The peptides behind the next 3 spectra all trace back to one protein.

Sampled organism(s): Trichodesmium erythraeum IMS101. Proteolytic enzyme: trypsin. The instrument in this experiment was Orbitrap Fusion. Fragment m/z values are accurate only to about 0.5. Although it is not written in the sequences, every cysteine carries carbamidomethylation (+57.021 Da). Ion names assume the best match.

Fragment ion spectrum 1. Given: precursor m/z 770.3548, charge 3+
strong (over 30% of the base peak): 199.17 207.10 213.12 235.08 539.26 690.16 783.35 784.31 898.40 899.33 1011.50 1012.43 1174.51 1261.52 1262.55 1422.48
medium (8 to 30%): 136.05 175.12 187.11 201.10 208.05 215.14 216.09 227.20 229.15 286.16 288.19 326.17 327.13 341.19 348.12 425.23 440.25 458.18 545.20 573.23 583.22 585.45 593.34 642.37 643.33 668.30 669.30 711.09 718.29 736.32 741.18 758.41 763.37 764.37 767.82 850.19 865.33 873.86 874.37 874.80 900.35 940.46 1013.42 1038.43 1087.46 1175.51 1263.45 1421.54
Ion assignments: 207.10 = a2+, 898.40 = y7+, 1011.50 = y8+, 235.08 = b2+, 1261.52 = y10+, 783.35 = y6+, 1174.51 = y9+, 899.33 = y7+ 13C, 213.12 = y3++, 1012.43 = y8+ 13C, 539.26 = y4+, 784.31 = y6+ 13C, 1175.51 = y9+ 13C, 1421.54 = y11+, 874.37 = y14++, 668.30 = y5+, 175.12 = y1+, 583.22 = y14+++, 348.12 = b3+, 136.05 = imm. Y, 425.23 = y3+, 643.33 = b6-NH3+, 642.37 = b6-H2O+, 1038.43 = y17++, 767.82 = y12++, 288.19 = y2+, 545.20 = b5-H2O+
Candidate: SFLTNPDLCSYIDDENHLR (99%)

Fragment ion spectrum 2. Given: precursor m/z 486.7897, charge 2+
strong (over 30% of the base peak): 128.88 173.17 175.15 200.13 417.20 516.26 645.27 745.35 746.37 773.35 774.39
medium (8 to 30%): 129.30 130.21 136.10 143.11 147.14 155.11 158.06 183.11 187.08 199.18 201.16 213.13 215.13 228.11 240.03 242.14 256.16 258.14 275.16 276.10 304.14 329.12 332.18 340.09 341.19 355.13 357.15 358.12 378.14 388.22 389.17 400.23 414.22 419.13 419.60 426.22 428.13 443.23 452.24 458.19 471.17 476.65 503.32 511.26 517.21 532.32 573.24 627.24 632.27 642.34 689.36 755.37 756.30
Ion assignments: 200.13 = a2+, 745.35 = y6+, 632.27 = y5+, 228.11 = b2+, 388.22 = y3+, 147.14 = y1+, 275.16 = y2+, 258.14 = y2-NH3+, 341.19 = b3+, 503.32 = y4+, 452.24 = b4-H2O+
Candidate: NLIEDLKK (99%)

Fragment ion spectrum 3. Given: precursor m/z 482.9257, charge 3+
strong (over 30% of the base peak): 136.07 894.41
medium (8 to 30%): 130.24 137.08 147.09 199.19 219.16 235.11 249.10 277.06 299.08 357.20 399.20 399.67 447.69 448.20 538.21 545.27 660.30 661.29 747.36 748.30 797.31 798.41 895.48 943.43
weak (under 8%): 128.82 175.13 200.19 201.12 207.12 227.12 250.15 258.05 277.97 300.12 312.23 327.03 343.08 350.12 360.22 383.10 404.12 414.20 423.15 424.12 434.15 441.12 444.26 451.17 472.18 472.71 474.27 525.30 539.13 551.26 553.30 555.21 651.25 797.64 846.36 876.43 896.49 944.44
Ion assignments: 136.07 = imm. Y, 894.41 = y8+, 299.08 = a2+ or y8+++, 399.20 = y7++, 660.30 = y6+, 447.69 = y8++, 147.09 = y1+, 895.48 = y8+ 13C, 545.27 = y5+, 277.06 = b4++, 661.29 = y6+ 13C, 797.31 = y7+, 357.20 = y3+, 525.30 = a4+, 444.26 = y4+, 327.03 = b2+, 553.30 = b4+, 876.43 = y8-H2O+
Candidate: YYLIPHDTSPIK (99%)

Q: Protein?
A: Peptidase C14, caspase catalytic subunit p20 (Tery_1841, Q114H7).

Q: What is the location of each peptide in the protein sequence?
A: SFLTNPDLCSYIDDENHLR (1054-1072), YYLIPHDTSPIK (1120-1131), NLIEDLKK (1192-1199).

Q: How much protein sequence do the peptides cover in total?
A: covered=39; length=1343 residues; coverage=3%